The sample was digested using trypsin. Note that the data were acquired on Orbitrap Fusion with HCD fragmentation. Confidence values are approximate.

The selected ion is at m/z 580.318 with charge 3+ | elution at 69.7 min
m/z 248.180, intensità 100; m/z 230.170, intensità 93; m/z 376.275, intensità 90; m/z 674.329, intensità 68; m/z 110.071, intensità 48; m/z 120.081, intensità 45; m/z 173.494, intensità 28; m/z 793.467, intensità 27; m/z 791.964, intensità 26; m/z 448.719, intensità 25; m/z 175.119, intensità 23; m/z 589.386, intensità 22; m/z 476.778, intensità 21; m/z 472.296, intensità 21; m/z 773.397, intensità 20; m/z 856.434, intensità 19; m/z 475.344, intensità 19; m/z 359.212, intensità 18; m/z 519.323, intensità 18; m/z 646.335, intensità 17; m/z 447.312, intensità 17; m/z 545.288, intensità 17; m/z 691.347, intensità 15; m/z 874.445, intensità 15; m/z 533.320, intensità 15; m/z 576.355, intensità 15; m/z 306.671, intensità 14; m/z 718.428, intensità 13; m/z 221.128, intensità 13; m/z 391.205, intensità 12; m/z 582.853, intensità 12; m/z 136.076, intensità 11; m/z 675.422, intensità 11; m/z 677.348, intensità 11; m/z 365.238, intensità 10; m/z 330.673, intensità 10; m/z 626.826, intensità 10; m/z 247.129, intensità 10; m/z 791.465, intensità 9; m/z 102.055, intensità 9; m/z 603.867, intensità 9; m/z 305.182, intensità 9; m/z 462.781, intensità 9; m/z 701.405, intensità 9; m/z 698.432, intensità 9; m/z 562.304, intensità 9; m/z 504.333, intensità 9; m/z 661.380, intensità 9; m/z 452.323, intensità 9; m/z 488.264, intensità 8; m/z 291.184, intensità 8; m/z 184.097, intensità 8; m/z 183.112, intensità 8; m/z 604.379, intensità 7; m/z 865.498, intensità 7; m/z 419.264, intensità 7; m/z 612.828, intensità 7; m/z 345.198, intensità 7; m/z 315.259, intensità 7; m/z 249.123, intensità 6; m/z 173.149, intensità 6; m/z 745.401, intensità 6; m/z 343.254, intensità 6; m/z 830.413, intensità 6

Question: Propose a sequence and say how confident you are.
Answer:
1) (+229.16)-SGNGEVTFENVK(+229.16) (prob. 0.99)

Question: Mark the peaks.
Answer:
Imm-E 102.055
Imm-F 120.081
intact tag 230.170
y1 376.275
y2 475.344
b3 488.264
b4 545.288
y3 589.386
a5 646.335
b5 674.329
y4-NH3 701.405
y4 718.428
a6 745.401
b6 773.397
b7-H2O 856.434
y5 865.498
b7 874.445

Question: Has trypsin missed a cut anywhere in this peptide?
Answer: No missed cleavages.

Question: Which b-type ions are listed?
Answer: b3, b4, b5, b6 and b7.